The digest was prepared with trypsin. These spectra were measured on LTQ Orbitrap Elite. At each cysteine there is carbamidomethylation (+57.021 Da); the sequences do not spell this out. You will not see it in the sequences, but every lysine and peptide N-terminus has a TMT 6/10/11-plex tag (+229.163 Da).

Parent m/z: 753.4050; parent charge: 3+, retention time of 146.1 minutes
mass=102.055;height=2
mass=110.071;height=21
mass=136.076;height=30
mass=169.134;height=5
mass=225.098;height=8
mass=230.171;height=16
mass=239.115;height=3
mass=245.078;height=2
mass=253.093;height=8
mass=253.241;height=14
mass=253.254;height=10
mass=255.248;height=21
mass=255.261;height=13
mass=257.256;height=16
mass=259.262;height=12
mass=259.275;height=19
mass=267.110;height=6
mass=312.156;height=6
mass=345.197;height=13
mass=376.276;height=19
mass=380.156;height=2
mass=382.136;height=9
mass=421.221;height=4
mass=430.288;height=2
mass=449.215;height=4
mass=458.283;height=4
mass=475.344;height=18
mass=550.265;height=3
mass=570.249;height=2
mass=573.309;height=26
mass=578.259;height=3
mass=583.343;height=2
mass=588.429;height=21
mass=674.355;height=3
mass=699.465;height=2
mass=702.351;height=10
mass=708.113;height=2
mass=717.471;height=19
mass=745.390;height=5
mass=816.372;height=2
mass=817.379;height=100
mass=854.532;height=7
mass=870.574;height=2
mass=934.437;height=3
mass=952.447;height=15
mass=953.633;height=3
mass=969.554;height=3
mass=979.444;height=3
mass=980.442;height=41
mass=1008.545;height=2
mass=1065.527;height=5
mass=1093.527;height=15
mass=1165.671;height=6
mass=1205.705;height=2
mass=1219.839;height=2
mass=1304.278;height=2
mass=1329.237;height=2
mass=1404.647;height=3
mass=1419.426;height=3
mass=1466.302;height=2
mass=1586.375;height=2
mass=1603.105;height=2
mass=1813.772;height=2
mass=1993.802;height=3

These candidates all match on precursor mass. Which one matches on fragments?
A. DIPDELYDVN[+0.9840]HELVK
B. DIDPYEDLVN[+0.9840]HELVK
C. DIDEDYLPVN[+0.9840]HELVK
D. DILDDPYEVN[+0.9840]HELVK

Candidate C. Matches (b and y ions) = 9 for A, 10 for B, 15 for C and 9 for D.

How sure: 0.99
Identified fragments: 102.055 -> E immonium; 110.071 -> H immonium; 136.076 -> Y immonium; 225.098 -> internal N[+0.9840]H-CO; 230.171 -> whole tag; 239.115 -> internal HE-CO; 245.078 -> internal DE; 253.093 -> internal N[+0.9840]H; 267.110 -> internal HE; 312.156 -> internal PVN[+0.9840]; 345.197 -> b1; 376.276 -> y1; 382.136 -> internal N[+0.9840]HE; 430.288 -> a2; 449.215 -> internal PVN[+0.9840]H; 458.283 -> b2; 475.344 -> y2; 573.309 -> b3; 578.259 -> internal PVN[+0.9840]HE; 583.343 -> y8++; 588.429 -> y3; 674.355 -> a4; 699.465 -> y4-H2O; 702.351 -> b4; 717.471 -> y4; 817.379 -> b5; 854.532 -> y5; 952.447 -> a6; 969.554 -> y6; 980.442 -> b6; 1065.527 -> a7; 1093.527 -> b7; 1165.671 -> y8